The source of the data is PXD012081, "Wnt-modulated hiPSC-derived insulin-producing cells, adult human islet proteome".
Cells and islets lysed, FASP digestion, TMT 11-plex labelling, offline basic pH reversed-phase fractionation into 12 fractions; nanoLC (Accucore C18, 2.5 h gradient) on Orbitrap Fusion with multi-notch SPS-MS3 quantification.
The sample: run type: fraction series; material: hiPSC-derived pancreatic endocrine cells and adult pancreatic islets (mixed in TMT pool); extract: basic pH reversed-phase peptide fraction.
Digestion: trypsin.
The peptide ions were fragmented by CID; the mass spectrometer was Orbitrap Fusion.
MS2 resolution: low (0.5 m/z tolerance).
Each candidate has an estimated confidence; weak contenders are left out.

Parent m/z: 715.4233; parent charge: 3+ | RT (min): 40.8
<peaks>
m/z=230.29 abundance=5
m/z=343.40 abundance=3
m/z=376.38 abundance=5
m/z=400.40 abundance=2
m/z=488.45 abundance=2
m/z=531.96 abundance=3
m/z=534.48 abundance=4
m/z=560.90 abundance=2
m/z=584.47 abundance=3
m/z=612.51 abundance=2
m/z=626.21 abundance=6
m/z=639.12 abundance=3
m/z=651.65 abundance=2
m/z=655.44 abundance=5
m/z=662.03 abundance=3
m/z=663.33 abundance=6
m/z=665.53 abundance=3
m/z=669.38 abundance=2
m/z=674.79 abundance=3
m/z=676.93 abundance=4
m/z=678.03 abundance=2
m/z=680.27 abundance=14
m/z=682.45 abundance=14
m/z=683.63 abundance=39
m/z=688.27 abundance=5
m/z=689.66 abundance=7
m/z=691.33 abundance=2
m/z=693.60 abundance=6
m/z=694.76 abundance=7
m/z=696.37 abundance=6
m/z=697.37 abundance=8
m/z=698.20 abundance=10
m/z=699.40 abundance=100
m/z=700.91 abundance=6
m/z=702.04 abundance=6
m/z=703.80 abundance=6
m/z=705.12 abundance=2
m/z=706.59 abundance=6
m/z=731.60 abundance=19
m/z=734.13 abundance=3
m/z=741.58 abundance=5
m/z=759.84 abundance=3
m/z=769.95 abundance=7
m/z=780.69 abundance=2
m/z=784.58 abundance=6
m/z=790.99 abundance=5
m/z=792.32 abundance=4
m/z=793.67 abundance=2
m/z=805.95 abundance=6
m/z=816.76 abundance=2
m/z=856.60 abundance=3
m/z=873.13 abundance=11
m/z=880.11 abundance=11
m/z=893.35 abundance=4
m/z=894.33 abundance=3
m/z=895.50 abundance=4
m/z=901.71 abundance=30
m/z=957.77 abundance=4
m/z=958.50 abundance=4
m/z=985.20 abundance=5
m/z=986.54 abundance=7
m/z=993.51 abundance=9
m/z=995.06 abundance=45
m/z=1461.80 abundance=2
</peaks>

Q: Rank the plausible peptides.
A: [TMT6plex]-LGPSVPNK[TMT6plex]TEETGK[TMT6plex]
Certainty: 0.99

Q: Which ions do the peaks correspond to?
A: {"y1": 376.38, "y3": 534.48, "y4": 663.33, "y5": 792.32, "y6": 893.35, "y9": 1461.80, "y9^2+": 731.60, "y12^2+": 873.13, "y13^2+": 901.71, "b1": 343.40, "b2": 400.40, "b4": 584.47, "b9^2+": 676.93, "b10^2+": 741.58, "b11^2+": 805.95, "b12^2+": 856.60}

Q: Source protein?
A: Zinc finger protein 608 (ZNF608, Q9ULD9), residues 1169 to 1182.

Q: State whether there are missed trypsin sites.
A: The missed-cleavage count is 1, with no cut after K8.

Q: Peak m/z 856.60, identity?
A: m/z: 856.60 | Ion: b12^2+ | Description: the first 12 residues (LGPSVPNKTEET), charge 2+

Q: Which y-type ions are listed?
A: y1, y3, y4, y5, y6, y9, y12 and y13.